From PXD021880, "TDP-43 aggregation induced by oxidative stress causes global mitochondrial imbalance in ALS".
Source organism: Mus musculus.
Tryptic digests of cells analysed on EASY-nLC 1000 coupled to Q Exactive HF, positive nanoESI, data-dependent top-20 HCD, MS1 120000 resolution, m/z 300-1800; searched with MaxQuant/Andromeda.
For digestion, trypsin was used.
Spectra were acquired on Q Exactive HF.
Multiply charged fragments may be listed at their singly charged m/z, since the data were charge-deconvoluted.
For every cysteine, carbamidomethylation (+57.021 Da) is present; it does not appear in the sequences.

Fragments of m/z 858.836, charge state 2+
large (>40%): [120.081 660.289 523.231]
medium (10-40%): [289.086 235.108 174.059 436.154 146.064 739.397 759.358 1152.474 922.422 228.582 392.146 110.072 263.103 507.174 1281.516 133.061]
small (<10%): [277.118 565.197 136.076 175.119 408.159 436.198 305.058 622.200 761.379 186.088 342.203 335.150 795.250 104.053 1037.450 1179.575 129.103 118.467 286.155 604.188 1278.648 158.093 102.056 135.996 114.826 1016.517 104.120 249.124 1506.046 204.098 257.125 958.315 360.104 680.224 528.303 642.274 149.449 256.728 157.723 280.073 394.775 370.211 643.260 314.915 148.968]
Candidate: (+42.01)-MDFEDDYVHSTCR (confidence 99%)
Chemical formula: C71H101N19O27S2
Observed mass: 1715.657 Da
Peak identities: 175.119 y1, 335.150 y2, 436.198 y3, 523.231 y4, 660.289 y5, 759.358 y6, 922.422 y7, 1037.450 y8, 1152.474 y9, 1281.516 y10, 174.059 b1, 289.086 b2, 436.154 b3, 565.197 b4, 680.224 b5, 795.250 b6, 958.315 b7, 158.093 y1-NH3, 642.274 y5-H2O, 643.260 y5-NH3, 146.064 a1, 408.159 a3, 235.108 int DF-CO, 249.124 int FE-CO, 263.103 int DF, 277.118 int FE, 360.104 int EDD, 392.146 int DFE, 507.174 int DFED, 102.056 Imm-E, 104.053 Imm-M, 110.072 Imm-H, 120.081 Imm-F, 136.076 Imm-Y